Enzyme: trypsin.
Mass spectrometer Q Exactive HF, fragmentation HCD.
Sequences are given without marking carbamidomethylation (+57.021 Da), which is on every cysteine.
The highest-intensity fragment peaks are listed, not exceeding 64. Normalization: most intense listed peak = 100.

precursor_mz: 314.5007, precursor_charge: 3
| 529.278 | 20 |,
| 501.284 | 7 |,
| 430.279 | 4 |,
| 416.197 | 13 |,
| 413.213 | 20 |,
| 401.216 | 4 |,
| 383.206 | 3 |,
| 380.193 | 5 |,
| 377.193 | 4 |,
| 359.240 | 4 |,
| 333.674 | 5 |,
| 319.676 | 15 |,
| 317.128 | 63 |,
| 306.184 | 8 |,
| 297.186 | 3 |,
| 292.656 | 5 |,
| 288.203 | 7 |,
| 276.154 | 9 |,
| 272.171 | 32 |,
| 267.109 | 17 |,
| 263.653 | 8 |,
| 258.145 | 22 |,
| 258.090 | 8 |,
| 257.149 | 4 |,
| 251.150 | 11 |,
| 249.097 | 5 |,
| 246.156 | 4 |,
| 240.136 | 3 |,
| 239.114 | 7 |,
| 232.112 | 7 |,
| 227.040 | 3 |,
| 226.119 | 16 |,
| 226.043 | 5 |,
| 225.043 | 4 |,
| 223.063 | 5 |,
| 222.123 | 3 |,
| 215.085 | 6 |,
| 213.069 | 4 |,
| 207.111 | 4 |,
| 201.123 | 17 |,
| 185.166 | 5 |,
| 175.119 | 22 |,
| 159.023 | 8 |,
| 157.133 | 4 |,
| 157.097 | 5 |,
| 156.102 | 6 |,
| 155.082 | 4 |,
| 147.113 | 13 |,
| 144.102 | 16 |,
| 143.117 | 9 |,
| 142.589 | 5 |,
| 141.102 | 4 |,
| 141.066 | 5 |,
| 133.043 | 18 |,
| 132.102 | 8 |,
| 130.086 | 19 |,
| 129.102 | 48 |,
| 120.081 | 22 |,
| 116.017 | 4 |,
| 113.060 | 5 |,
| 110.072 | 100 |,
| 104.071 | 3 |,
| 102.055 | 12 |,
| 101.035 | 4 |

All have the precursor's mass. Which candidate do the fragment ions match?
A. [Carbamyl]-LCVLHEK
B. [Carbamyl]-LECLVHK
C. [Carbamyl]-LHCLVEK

A, peptide [Carbamyl]-LCVLHEK.

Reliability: 90%
Fragment ions:
* 102.06 = immonium E
* 110.07 = immonium H
* 129.10 = a1
* 130.09 = y1-NH3
* 133.04 = immonium C(cam)
* 147.11 = y1
* 157.10 = b1
* 207.11 = y3++
* 239.11 = int(HE-CO)
* 249.10 = int(HE-H2O)
* 251.15 = int(LH)
* 258.15 = y2-H2O
* 263.65 = y4++
* 267.11 = int(HE)
* 276.15 = y2
* 317.13 = b2
* 333.67 = b5++
* 380.19 = int(LHE)
* 413.21 = y3
* 416.20 = b3
* 501.28 = a4
* 529.28 = b4